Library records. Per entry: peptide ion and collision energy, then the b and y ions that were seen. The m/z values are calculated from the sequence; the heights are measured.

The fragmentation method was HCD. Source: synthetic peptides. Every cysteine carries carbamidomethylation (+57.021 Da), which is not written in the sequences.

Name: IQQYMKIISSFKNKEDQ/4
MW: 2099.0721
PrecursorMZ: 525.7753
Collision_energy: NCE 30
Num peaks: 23
147.076 999 y1
242.150 303 b2
262.103 151 y2
370.208 61 b3
381.193 61 y6²⁺
479.596 61 y12³⁺
523.276 91 y13³⁺
533.272 61 b4
541.759 212 y9²⁺
577.631 91 y14³⁺
598.301 272 y10²⁺
620.317 515 y15³⁺
633.284 182 y5
654.843 212 y11²⁺
663.003 726 y16³⁺
670.358 91 b11²⁺
718.891 151 y12²⁺
761.379 151 y6
784.411 151 y13²⁺
792.407 61 b6
865.943 182 y14²⁺
908.447 91 y7
1082.511 121 y9

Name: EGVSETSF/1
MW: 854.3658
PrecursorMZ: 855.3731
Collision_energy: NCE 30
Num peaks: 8
166.086 354 y1
187.071 999 b2
253.118 999 y2
286.140 771 b3
354.166 721 y3
373.172 696 b4
502.214 329 b5
570.241 228 y5

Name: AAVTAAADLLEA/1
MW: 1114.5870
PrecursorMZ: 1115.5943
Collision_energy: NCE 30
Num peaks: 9
242.150 150 b3
343.198 390 b4
414.235 559 b5
485.272 559 b6
556.309 280 b7
671.336 999 b8
784.420 340 b9
897.504 80 b10
1044.557 80 y11

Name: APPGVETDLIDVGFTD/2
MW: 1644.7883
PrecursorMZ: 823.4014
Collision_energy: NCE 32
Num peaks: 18
134.045 80 y1
169.097 190 b2
235.092 999 y2
323.171 40 b4
382.161 60 y3
422.240 150 b5
439.182 20 y4
538.251 40 y5
551.282 80 b6
652.330 50 b7
766.362 30 y7
767.357 180 b8
880.441 400 b9
993.525 260 b10
1108.552 500 b11
1207.620 110 b12
1264.642 220 b13
1411.710 30 b14